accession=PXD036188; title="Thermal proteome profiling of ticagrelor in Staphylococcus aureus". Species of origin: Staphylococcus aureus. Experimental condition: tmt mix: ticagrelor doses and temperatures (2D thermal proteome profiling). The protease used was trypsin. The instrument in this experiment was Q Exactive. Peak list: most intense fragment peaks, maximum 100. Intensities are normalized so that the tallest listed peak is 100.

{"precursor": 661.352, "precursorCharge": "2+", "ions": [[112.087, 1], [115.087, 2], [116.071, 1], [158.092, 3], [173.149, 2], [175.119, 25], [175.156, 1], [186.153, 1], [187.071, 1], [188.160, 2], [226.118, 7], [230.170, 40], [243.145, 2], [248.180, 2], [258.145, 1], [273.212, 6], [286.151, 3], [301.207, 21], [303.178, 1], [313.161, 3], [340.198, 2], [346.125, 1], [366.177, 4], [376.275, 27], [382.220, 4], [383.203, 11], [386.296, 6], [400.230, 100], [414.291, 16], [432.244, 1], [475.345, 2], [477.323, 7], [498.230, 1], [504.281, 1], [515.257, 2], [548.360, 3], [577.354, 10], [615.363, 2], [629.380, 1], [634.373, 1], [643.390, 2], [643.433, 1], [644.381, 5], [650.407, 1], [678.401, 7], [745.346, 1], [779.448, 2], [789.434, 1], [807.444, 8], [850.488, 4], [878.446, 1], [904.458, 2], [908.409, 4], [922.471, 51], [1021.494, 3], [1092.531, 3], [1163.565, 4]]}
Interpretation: (+229.16)-AIYTEDPQR - near certain
Modified residues: a TMT 6/10/11-plex tag on the N-terminus
Elemental formula: C55[13C]4H93N14[15N]O19
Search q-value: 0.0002
Neutral mass: 1320.689 Da
Residues whose order the peaks leave open: none
Ion assignments:
112.087 immonium R-NH3
158.092 y1-NH3
175.119 y1
226.118 internal-PQ
230.170 intact tag
273.212 a1
286.151 y2-NH3
301.207 b1
303.178 y2
346.125 internal-TED
382.220 y3-H2O
383.203 y3-NH3
386.296 a2
400.230 y3
414.291 b2
498.230 y4-NH3
515.257 y4
577.354 b3
650.407 a4
678.401 b4
745.346 y6
779.448 a5
789.434 b5-H2O
807.444 b5
904.458 b6-H2O
908.409 y7
922.471 b6
1021.494 y8